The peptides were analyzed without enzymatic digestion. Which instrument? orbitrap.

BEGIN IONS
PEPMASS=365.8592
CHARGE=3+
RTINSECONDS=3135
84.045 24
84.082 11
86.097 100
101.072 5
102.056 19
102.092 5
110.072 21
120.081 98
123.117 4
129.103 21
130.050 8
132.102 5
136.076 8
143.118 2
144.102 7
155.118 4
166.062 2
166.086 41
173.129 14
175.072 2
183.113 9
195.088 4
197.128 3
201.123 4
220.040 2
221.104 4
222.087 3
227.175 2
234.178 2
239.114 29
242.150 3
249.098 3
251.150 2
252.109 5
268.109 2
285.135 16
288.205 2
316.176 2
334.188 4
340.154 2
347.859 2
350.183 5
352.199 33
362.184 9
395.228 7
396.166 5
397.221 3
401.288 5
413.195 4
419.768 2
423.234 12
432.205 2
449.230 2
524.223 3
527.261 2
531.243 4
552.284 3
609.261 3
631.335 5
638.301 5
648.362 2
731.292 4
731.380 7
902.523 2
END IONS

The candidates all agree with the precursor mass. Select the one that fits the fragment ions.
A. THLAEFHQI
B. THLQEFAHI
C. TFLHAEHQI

A. Tally of matched b and y ions: 6 for A, 3 for B and 3 for C.

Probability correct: 99%
Labelled peaks: 132.102 y1 | 397.221 y3 | 239.114 b2 | 352.199 b3 | 423.234 b4 | 552.284 b5 | 242.150 y2-H2O | 527.261 y4-NH3 | 221.104 b2-H2O | 334.188 b3-H2O | 251.150 internal-HL | 285.135 internal-FH | 413.195 internal-FHQ | 84.045 immonium E-H2O | 86.097 immonium L/I | 101.072 immonium Q | 102.056 immonium E | 110.072 immonium H | 120.081 immonium F